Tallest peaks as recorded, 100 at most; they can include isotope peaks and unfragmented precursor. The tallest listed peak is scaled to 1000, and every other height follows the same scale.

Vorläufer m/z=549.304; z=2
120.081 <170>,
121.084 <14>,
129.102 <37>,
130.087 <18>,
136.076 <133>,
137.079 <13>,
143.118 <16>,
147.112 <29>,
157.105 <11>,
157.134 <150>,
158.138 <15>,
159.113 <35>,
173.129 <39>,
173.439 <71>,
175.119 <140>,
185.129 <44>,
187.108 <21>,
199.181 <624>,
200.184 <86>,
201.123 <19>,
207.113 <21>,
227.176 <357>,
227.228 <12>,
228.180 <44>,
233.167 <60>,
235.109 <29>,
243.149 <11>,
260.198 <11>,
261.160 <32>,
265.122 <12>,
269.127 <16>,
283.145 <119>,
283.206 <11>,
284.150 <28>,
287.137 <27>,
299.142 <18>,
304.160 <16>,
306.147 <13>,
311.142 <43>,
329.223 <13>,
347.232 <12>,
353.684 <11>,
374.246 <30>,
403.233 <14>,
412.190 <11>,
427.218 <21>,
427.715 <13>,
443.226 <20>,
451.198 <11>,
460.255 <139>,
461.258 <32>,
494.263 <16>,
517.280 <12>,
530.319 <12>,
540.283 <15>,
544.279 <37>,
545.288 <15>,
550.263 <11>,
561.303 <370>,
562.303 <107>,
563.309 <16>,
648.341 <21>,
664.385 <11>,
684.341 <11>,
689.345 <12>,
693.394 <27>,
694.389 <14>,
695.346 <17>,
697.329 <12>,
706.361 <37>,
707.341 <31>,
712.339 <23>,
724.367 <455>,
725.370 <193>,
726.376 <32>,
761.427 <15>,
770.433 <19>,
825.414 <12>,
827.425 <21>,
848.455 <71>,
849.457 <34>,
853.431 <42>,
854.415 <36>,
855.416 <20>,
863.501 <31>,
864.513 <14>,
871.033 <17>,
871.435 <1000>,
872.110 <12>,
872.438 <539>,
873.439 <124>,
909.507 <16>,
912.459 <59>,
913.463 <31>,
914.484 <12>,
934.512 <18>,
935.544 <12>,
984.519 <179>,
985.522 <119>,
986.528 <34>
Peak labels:
y1 +R 175.119
y2 +E 304.160
y3 +V 403.233
y4 +G 460.255
y5 +T 561.303
y6 +Y 724.367
y7 +F 871.435
y8 +L 984.519
b2 +IL 227.176
b3 +F 374.246
y2-NH3 287.137
y4-NH3 443.226
y5-NH3 544.279
y6-H2O 706.361
y6-NH3 707.341
y6-H2O^2+ 353.684
y7-H2O 853.431
y7-NH3 854.415
y7-H2O^2+ 427.218
a2 199.181
LF-CO internal 233.167
LF internal 261.160
YT internal 265.122
FY-CO internal 283.145
FY internal 311.142
FYT internal 412.190
Imm-F 120.081
Imm-Y 136.076
Imm-F M+1 121.084
Imm-Y M+1 137.079
a2 M+1 200.184
b2 M+1 228.180
FY-CO internal M+1 284.150
y7-H2O^2+ M+1 427.715
y4 M+1 461.258
y5 M+1 562.303
y5 M+2 563.309
y6 M+1 725.370
y6 M+2 726.376
y7-NH3 M+1 855.416
y7 M+1 872.438
y7 M+2 873.439
y8 M+1 985.522
y8 M+2 986.528
Interpretation: ILFYTGVER
How sure: near certain
Monoisotopic mass: 1096.5917 Da; Share of listed intensity explained: 81%; Cleavages seen: 8 of 8; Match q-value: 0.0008; Protein: Elongation factor G (fusA, Q8R602); Residues: 30-38; Observed mass: 1096.593 Da; Order taken from the database: none

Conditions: Sample organism: Fusobacterium nucleatum subsp. nucleatum ATCC 23726. Conditions of this sample: strain: ATCC 23726. The digest was prepared with trypsin. The instrument was Orbitrap Fusion, and the fragmentation method was HCD.